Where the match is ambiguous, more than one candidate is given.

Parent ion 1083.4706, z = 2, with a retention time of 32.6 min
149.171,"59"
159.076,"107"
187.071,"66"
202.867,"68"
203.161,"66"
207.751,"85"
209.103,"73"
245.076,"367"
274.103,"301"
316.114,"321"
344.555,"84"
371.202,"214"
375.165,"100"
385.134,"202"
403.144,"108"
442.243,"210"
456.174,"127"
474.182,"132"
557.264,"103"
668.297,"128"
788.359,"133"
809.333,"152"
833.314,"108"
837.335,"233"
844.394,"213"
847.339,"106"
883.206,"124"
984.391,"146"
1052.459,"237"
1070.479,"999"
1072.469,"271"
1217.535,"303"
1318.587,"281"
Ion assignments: 159.076 is b2; 187.071 is internal AD; 209.103 is internal AH; 245.076 is internal DE; 274.103 is b3; 316.114 is internal ADE; 371.202 is y3; 385.134 is b4-H2O; 403.144 is b4; 442.243 is y4; 456.174 is b5-H2O; 474.182 is b5; 557.264 is y5; 668.297 is y6-H2O; 844.394 is y8; 1052.459 is y10-H2O; 1070.479 is y10; 1217.535 is y11; 1318.587 is y12
Hits:
- SADEAC[Carbamidomethyl]TLTFPEGTEDAHSK [99%]
Calculated mass: 2164.9219 Da; Error: +2.2 ppm; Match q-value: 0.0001; Protein match: Elongation factor Tu (MMYC01_203541, A0A175WBP1); Taxon: Madurella mycetomatis; Precursor neutral mass: 2164.927 Da

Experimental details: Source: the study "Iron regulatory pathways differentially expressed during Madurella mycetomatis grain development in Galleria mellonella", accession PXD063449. The sample under study is from Madurella mycetomatis. Digestion enzyme: trypsin. Fragmentation was carried out by HCD, with Q Exactive as the instrument.